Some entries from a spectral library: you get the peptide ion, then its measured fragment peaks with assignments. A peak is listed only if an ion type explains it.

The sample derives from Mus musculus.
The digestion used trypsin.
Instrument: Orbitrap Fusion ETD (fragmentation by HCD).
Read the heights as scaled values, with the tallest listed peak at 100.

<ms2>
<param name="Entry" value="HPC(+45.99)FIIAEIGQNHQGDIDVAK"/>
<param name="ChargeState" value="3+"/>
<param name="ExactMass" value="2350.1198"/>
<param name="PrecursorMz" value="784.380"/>
<mz>120.081 129.102 130.086 147.112 201.123 218.150 235.119 247.057 317.219 366.105 394.126 410.158 507.212 545.331 644.272 691.337 717.383 739.342 744.854 753.868 778.380 797.898 808.875 828.407 854.441 894.903 895.402 939.429 951.457 957.437 982.496 984.523 1008.959 1017.970 1018.474 1059.005 1094.504 1096.555 1098.551 1107.522 1281.622 1594.802</mz>
<h>29 47 23 52 16 42 100 29 30 30 42 14 22 15 11 12 26 17 13 13 38 16 13 21 13 12 21 19 12 20 15 13 45 12 18 23 12 20 16 12 28 14</h>
<label>"immonium F" "y1-H2O" "y1-NH3" "y1" "y2-NH3" "y2" "b2" "int(PC(+45.99))" "y3" "b3-H2O" "int(PC(+45.99)F)" "int(C(+45.99)FI)" "int(PC(+45.99)FI)" "y5" "b5" "int(PC(+45.99)FIIA)" "y7" "b6-H2O" "b13-H2O²⁺" "b13²⁺" "prec-H2O³⁺" "y15²⁺" "b14-H2O²⁺" "y8-NH3" "y16²⁺" "b16-H2O²⁺" "b16-NH3²⁺" "b8-H2O" "b17-H2O²⁺" "b8" "y9" "y18²⁺" "b18-H2O²⁺" "b18²⁺" "b18²⁺ iso1" "y19²⁺" "b20-NH3²⁺" "y10" "y20-H2O²⁺" "y20²⁺" "y12" "y15"</label>
</ms2>
Assignment confidence: confident

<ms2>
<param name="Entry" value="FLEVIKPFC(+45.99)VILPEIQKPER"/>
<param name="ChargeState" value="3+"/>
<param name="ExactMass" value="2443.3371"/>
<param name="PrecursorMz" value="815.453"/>
<mz>120.081 175.119 233.165 261.160 390.202 401.215 489.273 498.779 529.309 602.358 657.370 719.360 770.452 899.492 996.550 1109.634 1123.573</mz>
<h>41 24 16 15 9 9 12 21 8 10 7 23 10 9 100 14 8</h>
<label>"immonium F" "y1" "a2" "b2" "b3" "y3" "b4" "y8²⁺" "y4" "b5" "y5" "int(PFC(+45.99)VIL)" "y6" "y7" "y8" "y9" "b9"</label>
</ms2>
Assignment confidence: confident

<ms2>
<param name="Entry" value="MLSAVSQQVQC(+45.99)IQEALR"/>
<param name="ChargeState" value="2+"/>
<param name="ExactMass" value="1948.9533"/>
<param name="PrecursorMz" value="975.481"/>
<mz>175.118 201.123 216.097 217.136 245.131 258.144 288.204 314.153 332.163 344.158 359.240 371.231 385.191 386.203 403.200 474.273 488.281 502.267 616.339 729.417 845.428 878.424 966.468 989.455 1006.481 1105.551 1216.582 1233.608 1344.647 1361.668 1431.684 1448.702 1547.772</mz>
<h>15 8 8 15 17 15 6 12 7 6 9 6 23 6 12 7 7 8 16 12 7 29 9 7 63 50 12 47 9 28 15 100 15</h>
<label>"y1" "int(LS)" "int(SQ)" "a2" "b2" "int(SAV)" "y2" "b3-H2O" "b3" "int(SQQ)" "y3" "int(LSAV)" "b4-H2O" "int(AVSQ)" "b4" "a5" "y4" "b5" "y5" "y6" "b8" "y7" "prec-H2O²⁺" "y8-NH3" "y8" "y9" "y10-NH3" "y10" "y11-NH3" "y11" "y12-NH3" "y12" "y13"</label>
</ms2>
Assignment confidence: confident

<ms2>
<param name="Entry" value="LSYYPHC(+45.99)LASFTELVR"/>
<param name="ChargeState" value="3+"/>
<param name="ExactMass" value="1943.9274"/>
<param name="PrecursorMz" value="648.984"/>
<mz>120.081 136.076 173.129 175.119 201.123 223.108 235.117 251.103 287.061 384.115 387.270 497.197 516.315 617.363 661.323 709.854 710.354 764.439 851.464 922.499 1035.584 1184.584 1321.653 1418.702</mz>
<h>80 100 30 28 19 14 32 9 10 9 9 11 12 19 28 32 36 19 42 41 38 56 14 20</h>
<label>"immonium F" "immonium Y" "a2" "y1" "b2" "int(SY-CO)" "int(PH)" "int(SY)" "int(HC(+45.99))" "int(PHC(+45.99))" "y3" "int(PHC(+45.99)L)" "y4" "y5" "y11²⁺" "y12²⁺" "y12²⁺ iso1" "y6" "y7" "y8" "y9" "y10" "y11" "y12"</label>
</ms2>
Assignment confidence: confident